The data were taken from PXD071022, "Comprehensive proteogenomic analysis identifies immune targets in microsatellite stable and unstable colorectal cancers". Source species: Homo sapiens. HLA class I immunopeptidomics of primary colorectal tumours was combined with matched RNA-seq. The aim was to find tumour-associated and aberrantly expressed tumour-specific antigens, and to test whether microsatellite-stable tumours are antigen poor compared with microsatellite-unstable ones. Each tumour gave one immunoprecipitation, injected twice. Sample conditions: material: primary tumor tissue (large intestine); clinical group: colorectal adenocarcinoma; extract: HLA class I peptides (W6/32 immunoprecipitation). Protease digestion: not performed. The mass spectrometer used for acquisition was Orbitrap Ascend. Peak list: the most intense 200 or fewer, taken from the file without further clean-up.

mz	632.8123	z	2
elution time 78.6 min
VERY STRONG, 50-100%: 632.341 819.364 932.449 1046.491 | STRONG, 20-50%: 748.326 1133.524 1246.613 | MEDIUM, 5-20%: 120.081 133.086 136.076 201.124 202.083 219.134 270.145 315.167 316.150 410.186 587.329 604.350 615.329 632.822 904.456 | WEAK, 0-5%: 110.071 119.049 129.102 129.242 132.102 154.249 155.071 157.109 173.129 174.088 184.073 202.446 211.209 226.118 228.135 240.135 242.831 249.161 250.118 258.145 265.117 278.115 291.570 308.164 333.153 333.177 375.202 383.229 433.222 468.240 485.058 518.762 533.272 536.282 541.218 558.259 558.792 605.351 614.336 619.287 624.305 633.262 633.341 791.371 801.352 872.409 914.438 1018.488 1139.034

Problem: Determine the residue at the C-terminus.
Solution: Leucine or isoleucine, L/I.

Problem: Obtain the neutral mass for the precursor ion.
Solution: 1263.610 Da, where the mass equals 2 times (m/z − 1.00728).

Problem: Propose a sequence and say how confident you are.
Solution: REFGEEALNSL (0.99)

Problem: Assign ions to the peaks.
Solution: 120.081: imm(F), 132.102: y1, 174.088: internal NS-28, 184.073: internal NS-18, 201.124: y2-18, 202.083: internal NS, 219.134: y2, 228.135: internal LN, 315.167: y3-18, 316.150: y3-17, 333.177: y3, 410.186: b7^2, 433.222: b3, 558.259: b10-18^2, 619.287: b5, 624.305: precursor-17^2, 748.326: b6, 791.371: a7, 801.352: b7-18, 819.364: b7, 904.456: a8, 914.438: b8-18, 932.449: b8, 1046.491: b9, 1133.524: b10

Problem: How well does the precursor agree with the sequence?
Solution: Calculation gives m/z 632.8120, hence an error of +0.4 ppm.

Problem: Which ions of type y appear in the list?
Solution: y1, y2 and y3.